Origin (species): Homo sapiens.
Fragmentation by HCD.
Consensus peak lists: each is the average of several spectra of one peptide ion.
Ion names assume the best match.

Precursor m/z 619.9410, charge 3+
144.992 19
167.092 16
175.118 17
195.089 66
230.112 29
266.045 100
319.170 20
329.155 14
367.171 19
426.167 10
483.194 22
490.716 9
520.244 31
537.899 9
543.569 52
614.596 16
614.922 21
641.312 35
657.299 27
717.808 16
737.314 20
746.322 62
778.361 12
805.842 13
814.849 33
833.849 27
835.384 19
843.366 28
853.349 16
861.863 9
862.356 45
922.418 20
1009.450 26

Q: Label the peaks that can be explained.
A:
175.118 → y1 +R
319.170 → y3 +GS
641.312 → y6 +GQH
778.361 → y7 +H
835.384 → y8 +G
922.418 → y9 +S
1009.450 → y10 +S
717.808 → y15^2
746.322 → y16^2 +G
814.849 → y17^2 +H
543.569 → y17^3
230.112 → b2 +TQ
367.171 → b3 +H
737.314 → y16-18^2
805.842 → y17-18^2
167.092 → internal HG-28
195.089 → internal HG

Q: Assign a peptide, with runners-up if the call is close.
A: TQHGSGSGHSSGHGQHGSR (99%)